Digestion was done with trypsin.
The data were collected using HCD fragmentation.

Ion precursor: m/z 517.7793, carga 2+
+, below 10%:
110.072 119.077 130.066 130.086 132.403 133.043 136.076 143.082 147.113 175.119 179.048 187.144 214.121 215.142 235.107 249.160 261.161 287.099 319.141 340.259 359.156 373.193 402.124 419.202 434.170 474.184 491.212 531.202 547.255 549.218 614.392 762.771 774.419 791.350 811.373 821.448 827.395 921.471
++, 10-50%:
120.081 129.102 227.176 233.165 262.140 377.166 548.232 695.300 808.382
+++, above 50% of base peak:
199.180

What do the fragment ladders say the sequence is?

Given a precursor m/z of 517.7793 and a charge of 2+, the neutral mass equals 1033.544 Da.

y ladder from the C-terminus, baseline water + proton = 19.018:
y1 147.113: +128.095 = K
y2 262.140: +115.027 = D
y3 377.166: +115.026 = D
y4 491.212: +114.046 = N
y5 548.232: +57.020 = G
y6 695.300: +147.068 = F
y7 808.382: +113.082 = L/I
y8 921.471: +113.089 = L/I
Final y -> MH+: 113.08 = L/I

b ladder from the N-terminus, baseline proton = 1.007:
b2 227.176: +226.169 = a gap consistent with L/I + L/I
b3 340.259: +113.083 = L/I

The peptide in the match is LILFGNDDK, at 1033.544 Da by calculation. Telling L from I takes more than these masses.

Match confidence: confident
Peak annotations: 199.180 (a2), 808.382 (y7), 695.300 (y6), 548.232 (y5), 227.176 (b2), 120.081 (Imm-F), 262.140 (y2), 233.165 (int. LF-CO), 129.102 (y1-H2O), 377.166 (y3), 147.113 (y1), 491.212 (y4), 434.170 (int. FGND), 261.161 (int. LF), 402.124 (int. GNDD), 319.141 (int. FGN), 531.202 (y5-NH3), 791.350 (y7-NH3), 474.184 (y4-NH3), 921.471 (y8), 359.156 (y3-H2O), 340.259 (b3), 287.099 (int. GND), 130.086 (y1-NH3)